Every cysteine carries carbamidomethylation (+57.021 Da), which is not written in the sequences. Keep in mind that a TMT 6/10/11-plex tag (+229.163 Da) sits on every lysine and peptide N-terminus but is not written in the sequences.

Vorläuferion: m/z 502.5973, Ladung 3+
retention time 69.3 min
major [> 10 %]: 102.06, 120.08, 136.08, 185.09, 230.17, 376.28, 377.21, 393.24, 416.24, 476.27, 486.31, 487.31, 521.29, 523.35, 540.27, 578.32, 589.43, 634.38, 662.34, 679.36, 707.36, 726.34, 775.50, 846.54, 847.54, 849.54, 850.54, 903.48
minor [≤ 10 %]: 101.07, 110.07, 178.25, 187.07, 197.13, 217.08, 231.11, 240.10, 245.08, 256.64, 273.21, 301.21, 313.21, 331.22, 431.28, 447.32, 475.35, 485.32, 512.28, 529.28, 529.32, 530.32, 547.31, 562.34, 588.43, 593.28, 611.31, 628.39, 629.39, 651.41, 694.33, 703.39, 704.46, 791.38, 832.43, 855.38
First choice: M[Oxidation]YADEQFK
P(correct): 0.99
Could also be: nothing close
Mods: oxidation on M1 | Molecular formula: C62[13C]8H106N12[15N]2O20S | Calculated mass: 1504.7638 Da | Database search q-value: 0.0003 | Protein: 4Fe-4S ferredoxin-type domain-containing protein (Dhaf_3083, B8G045) | Position in protein: 299-306
Peak identities: {"101.07": "Q immonium", "102.06": "E immonium", "120.08": "F immonium", "136.08": "Y immonium", "230.17": "cleaved tag", "376.28": "y1", "377.21": "b1", "476.27": "b2-CH4SO", "512.28": "a2", "523.35": "y2", "540.27": "b2", "547.31": "b3-CH4SO", "611.31": "b3", "634.38": "y3-NH3", "651.41": "y3", "662.34": "b4-CH4SO", "726.34": "b4", "791.38": "b5-CH4SO", "855.38": "b5"}

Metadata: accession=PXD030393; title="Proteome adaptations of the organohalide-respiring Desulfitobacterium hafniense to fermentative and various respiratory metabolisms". The material is from Desulfitobacterium hafniense DCB-2. Experimental condition: strain: DCB-2; material: cells; extract: OFF-Gel peptide fraction; fraction: 01. Enzyme: trypsin. The instrument in this experiment was Orbitrap Fusion Lumos; ions were fragmented by HCD.